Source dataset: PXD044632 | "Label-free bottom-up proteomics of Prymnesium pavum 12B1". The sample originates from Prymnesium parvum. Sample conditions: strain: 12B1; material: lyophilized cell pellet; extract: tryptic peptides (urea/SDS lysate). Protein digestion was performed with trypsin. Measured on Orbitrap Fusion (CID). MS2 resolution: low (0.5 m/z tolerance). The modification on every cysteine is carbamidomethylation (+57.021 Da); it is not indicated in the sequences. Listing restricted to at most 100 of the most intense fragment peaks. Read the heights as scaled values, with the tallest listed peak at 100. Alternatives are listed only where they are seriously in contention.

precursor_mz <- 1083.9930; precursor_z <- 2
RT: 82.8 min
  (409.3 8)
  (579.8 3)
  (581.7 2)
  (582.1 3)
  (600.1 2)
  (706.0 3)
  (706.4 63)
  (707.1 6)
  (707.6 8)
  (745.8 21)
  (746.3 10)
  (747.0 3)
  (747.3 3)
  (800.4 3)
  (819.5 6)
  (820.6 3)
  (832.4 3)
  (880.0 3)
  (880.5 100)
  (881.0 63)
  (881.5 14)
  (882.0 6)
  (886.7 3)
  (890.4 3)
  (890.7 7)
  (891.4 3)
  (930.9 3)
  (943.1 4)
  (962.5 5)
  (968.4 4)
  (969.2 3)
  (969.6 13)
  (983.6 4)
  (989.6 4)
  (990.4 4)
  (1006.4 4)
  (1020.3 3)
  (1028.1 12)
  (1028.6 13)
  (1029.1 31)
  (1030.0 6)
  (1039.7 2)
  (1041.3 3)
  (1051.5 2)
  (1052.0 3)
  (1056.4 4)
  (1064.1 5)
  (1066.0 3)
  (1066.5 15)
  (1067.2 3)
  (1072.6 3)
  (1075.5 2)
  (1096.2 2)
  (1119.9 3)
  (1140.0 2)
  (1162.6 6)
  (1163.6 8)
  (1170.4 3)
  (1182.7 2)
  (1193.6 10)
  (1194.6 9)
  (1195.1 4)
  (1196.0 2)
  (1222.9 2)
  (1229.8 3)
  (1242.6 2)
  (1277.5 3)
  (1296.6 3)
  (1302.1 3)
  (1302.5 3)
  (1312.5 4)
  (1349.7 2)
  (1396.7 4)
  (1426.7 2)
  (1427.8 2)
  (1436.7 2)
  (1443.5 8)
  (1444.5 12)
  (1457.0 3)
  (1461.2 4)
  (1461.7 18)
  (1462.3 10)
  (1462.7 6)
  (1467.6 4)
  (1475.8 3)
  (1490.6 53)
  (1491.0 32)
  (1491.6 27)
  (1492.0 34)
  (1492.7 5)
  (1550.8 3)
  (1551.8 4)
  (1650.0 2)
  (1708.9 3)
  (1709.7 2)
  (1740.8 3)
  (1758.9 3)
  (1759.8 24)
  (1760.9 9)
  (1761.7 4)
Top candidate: ENQSSAGGSDASGEALPSISFR
How sure: 90%
Modified residues: none
Formula: C88H139N27O37
Precursor error: -5.1 ppm
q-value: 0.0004
Source protein: Alpha,alpha-trehalose-phosphate synthase (UDP-forming) (AB1Y20_000127, A0AB34K7J9)
Residues: 1199-1220
Taxon: Prymnesium parvum
Assignments:
* 409.3 = y3
* 706.4 = y6
* 800.4 = b9-H2O
* 819.5 = y7
* 820.6 = y7 isotope
* 890.7 = y8
* 1163.6 = y11
* 1277.5 = b14
* 1349.7 = y13
* 1436.7 = y14
* 1443.5 = b16-H2O
* 1444.5 = b16-NH3
* 1461.7 = b16
* 1475.8 = y15-H2O
* 1550.8 = y16
* 1708.9 = y18
* 1709.7 = y18 isotope
* 1740.8 = b19-H2O
* 1758.9 = b19